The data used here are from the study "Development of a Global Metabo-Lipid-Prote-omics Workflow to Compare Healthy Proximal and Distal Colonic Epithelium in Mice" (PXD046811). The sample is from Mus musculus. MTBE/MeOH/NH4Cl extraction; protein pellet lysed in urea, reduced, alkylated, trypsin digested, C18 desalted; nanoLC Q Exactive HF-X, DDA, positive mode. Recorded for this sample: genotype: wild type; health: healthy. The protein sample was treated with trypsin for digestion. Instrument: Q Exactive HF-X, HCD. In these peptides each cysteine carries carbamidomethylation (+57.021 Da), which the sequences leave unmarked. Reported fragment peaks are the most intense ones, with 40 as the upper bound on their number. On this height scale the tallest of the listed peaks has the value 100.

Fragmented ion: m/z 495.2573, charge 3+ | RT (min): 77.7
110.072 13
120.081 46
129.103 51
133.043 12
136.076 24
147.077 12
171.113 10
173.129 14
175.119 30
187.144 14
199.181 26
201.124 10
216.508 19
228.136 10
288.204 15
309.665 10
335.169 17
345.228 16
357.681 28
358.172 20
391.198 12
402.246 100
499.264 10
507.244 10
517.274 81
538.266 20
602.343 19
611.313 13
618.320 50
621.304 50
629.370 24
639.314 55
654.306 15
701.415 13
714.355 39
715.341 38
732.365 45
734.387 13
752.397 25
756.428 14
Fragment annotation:
- 175.119: y1 +R
- 288.204: y2 +L
- 345.228: y3 +G
- 402.246: y4 +G
- 517.274: y5 +N(+0.98)
- 618.320: y6 +T
- 309.665: y6++
- 732.365: y7 +N
- 391.198: b3 +KFD
- 538.266: b4 +F
- 639.314: b5 +T
- 752.397: b6 +I
- 714.355: y7-H2O
- 715.341: y7-NH3
- 357.681: y7-H2O++
- 358.172: y7-NH3++
- 621.304: b5-H2O
- 734.387: b6-H2O
- 171.113: internal-GL
- 228.136: internal-IN
- 120.081: immonium F
Plausible peptides:
1. KFDFTINTN(+0.98)GGLR: 99%
Modifications: deamidation on N9; Chemical formula: C66H102N18O21; Calculated monoisotopic mass: 1482.7467 Da; Intensity explained: 68%; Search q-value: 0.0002; Species: Mus musculus; Order not shown by the fragments: K1-D3